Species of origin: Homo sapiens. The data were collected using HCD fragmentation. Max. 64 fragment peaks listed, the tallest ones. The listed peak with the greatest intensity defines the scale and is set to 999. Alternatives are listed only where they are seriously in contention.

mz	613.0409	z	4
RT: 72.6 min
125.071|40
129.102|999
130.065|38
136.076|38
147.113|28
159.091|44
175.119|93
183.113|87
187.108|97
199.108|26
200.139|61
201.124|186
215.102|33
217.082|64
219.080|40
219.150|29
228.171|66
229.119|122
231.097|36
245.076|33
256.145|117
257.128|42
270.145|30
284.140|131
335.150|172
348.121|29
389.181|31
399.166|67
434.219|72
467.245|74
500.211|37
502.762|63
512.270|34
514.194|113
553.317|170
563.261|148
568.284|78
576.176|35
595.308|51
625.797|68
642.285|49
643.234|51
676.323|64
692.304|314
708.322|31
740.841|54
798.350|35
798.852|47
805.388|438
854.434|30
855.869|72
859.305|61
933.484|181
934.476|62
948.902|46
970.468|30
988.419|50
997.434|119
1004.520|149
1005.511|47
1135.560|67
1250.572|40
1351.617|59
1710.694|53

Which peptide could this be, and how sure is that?
LDVKPWDDETDMAKLEEC[+57.0215]VR
Estimated probability: 99%

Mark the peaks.
immonium W: 159.091
y1: 175.119
DV-CO internal: 187.108
AK internal: 200.139
a2: 201.124
DV internal: 215.102
TD internal: 217.082
VK internal: 228.171
b2: 229.119
ET internal: 231.097
DE internal: 245.076
PW-CO internal: 256.145
PW internal: 284.140
TDM internal: 348.121
PWD internal: 399.166
y3: 434.219
y7^2: 467.245
y8^2: 502.762
PWDD internal: 514.194
y4: 563.261
y9^2: 568.284
y10^2: 625.797
PWDDE internal: 643.234
y11^2: 676.323
y5: 692.304
y12^2: 740.841
y13^2: 798.350
y13^2 M+1: 798.852
y6: 805.388
b7: 854.434
y14^2: 855.869
y7: 933.484
y15^2: 948.902
y16-H2O^2: 988.419
y16^2: 997.434
y8: 1004.520
y9: 1135.560

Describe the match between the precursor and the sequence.
That is an error of +1.8 ppm, since the calculated m/z is 613.0398.

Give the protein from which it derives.
Elongation factor 1-beta (EEF1B2, P24534), residues 144 to 163.

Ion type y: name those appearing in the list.
y1, y3, y4, y5, y6, y7, y8, y9, y10, y11, y12, y13, y14, y15 and y16.

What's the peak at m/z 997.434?
Identity of m/z 997.434: y16^2 - the last 16 residues (PWDDETDMAKLEECVR), charge 2+.